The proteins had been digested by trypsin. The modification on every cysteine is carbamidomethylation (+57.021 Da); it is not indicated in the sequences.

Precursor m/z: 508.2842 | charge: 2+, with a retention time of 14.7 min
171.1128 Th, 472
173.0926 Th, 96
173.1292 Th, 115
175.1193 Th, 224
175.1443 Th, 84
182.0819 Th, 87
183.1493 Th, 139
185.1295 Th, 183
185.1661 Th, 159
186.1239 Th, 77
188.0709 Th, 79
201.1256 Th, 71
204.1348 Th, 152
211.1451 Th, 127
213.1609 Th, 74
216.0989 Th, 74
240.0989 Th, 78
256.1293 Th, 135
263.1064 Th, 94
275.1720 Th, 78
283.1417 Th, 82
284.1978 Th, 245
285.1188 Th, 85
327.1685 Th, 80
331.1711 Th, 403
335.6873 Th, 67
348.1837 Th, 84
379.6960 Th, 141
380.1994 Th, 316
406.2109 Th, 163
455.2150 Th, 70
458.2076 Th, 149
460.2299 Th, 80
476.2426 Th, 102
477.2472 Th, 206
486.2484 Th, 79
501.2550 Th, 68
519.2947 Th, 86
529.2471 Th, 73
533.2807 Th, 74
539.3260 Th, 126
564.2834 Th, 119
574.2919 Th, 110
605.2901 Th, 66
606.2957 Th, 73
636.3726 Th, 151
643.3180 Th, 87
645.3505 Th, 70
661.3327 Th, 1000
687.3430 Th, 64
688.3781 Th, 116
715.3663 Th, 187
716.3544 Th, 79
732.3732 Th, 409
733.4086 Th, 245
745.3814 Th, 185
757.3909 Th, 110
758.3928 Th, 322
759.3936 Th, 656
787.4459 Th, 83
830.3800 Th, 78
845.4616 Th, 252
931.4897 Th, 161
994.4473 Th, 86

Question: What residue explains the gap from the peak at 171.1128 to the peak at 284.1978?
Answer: Taking the difference yields 113.0850, in agreement with leucine or isoleucine (L/I), residue mass 113.0841.

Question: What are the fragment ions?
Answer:
ion	m/z
y2 +GK	204.1348
y3 +A	275.1720
y4 +M	406.2109
y5 +A	477.2472
y6 +S	564.2834
y7 +P	661.3327
y7++	331.1711
y8 +A	732.3732
y9 +I	845.4616
b2 +AV	171.1128
b3 +I	284.1978
b6 +APS	539.3260
y2-H2O	186.1239
y5-NH3	460.2299
y7-H2O	643.3180
internal-APS	256.1293
internal-APSA	327.1685
internal-PSAMA	458.2076

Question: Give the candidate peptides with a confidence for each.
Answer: AVIAPSAMAGK, 0.99

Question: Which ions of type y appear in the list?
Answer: y2, y3, y4, y5, y6, y7, y8 and y9.

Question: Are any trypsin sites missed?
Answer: No site was missed.

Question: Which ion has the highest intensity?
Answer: The peak at m/z 661.3327 comes from y7, that is, the last 7 residues (PSAMAGK), charge 1+.